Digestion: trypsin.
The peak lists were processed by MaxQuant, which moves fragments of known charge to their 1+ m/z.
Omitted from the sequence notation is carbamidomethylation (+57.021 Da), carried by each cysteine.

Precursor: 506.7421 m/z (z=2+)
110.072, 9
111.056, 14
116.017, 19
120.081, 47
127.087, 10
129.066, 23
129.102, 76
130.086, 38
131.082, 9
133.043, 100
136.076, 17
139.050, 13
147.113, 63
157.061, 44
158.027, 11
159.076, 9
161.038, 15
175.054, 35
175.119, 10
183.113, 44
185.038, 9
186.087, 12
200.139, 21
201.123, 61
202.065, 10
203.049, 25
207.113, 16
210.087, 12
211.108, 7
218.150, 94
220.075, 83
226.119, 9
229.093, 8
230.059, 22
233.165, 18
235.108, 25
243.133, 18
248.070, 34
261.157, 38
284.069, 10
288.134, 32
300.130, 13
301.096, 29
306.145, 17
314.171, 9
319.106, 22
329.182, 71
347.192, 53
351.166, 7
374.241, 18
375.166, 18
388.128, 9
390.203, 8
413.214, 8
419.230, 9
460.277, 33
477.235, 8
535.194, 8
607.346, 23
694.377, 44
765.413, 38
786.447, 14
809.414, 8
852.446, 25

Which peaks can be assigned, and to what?
147.113 (y1 +K), 218.150 (y2 +A), 347.192 (y3 +E), 460.277 (y4 +I), 607.346 (y5 +F), 694.377 (y6 +S), 765.413 (y7 +A), 852.446 (y8 +S), 248.070 (b2 +CS), 319.106 (b3 +A), 129.102 (y1-18), 130.086 (y1-17), 200.139 (y2-18), 201.123 (y2-17), 329.182 (y3-18), 230.059 (b2-18), 301.096 (b3-18), 388.128 (b4-18), 535.194 (b5-18), 133.043 (a1), 220.075 (a2), 131.082 (int. SA-28), 159.076 (int. SA), 207.113 (int. SF-28), 235.108 (int. SF), 243.133 (int. IE), 288.134 (int. ASF-18), 306.145 (int. ASF), 314.171 (int. IEA), 390.203 (int. FIE), 419.230 (int. ASFI), 477.235 (int. SFIE), 120.081 (immonium F)

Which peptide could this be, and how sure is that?
CSASFIEAK
ID confidence: very strong, 99%

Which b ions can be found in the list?
b2 and b3.

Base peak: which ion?
You are looking at a1 at m/z 133.043, which corresponds to the first residue (C), charge 1+, minus CO.

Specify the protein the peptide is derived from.
SFRICE_013970 (SFRICE_013970, A0A2H1V4K5, Spodoptera frugiperda), residues 1295 to 1303; it is shared, with other genes numbering 1.

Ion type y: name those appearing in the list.
y1, y2, y3, y4, y5, y6, y7 and y8.